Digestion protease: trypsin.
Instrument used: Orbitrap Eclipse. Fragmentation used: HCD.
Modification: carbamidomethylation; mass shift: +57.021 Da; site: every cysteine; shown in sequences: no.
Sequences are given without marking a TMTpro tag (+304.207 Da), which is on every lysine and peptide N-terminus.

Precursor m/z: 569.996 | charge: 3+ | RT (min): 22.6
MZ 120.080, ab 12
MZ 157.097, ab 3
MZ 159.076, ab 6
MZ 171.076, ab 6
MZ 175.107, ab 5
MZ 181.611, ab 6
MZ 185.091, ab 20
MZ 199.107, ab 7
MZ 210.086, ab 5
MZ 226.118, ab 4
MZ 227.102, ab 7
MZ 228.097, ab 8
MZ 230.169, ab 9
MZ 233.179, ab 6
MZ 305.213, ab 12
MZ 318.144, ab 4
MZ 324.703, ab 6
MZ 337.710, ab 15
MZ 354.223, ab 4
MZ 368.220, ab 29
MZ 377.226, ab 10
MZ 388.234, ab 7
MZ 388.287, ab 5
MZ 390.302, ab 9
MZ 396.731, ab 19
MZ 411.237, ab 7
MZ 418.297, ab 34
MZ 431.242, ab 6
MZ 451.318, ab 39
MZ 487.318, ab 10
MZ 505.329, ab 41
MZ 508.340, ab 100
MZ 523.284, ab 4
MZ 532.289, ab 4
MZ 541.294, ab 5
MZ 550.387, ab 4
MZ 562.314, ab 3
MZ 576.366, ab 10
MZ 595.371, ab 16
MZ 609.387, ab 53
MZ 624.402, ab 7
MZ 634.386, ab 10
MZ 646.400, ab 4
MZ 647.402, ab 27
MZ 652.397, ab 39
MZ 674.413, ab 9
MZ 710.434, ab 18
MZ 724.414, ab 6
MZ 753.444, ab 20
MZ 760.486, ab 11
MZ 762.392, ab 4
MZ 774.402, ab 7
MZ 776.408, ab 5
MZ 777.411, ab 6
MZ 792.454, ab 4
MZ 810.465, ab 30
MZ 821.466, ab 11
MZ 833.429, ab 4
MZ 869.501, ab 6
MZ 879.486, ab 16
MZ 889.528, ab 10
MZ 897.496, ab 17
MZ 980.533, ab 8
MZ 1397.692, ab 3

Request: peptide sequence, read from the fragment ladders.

Taking the precursor at m/z 569.996 with its charge of 3+, we get a neutral mass of 1706.966 Da.

y ions read from the C-terminal end; the starting point is water plus a proton (19.018):
y1 451.318: +432.300 = K(+304.21)
y2 508.340: +57.022 = G
y3 609.387: +101.047 = T
y4 710.434: +101.047 = T
How far from the last y ion to MH+? 997.54 = a stretch of undetermined residues

In the b series, reading runs from the N-terminus and begins at a proton (1.007):
b1 418.297: +417.290 = L/I with the terminal +304.21
b2 505.329: +87.032 = S
b3 652.397: +147.068 = F
b4 753.444: +101.047 = T
b5 810.465: +57.021 = G
b6 897.496: +87.031 = S

Joining the ladders at b 897.496 and y 710.434: 101.05 = T

The peptide matched here is ISFTGSTTTGK; its mass is calculated as 1706.970 Da. Note that the steps do not separate L from I.

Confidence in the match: high
Labelled peaks:
| m/z | ion |
|---|---|
| 120.080 | imm F |
| 159.076 | internal TG |
| 305.213 | tag ion |
| 390.302 | a1 |
| 418.297 | b1 |
| 451.318 | y1 |
| 487.318 | b2-H2O |
| 505.329 | b2 |
| 508.340 | y2 |
| 609.387 | y3 |
| 624.402 | a3 |
| 634.386 | b3-H2O |
| 652.397 | b3 |
| 710.434 | y4 |
| 753.444 | b4 |
| 792.454 | b5-H2O |
| 810.465 | b5 |
| 869.501 | a6 |
| 879.486 | b6-H2O |
| 897.496 | b6 |
| 980.533 | b7-H2O |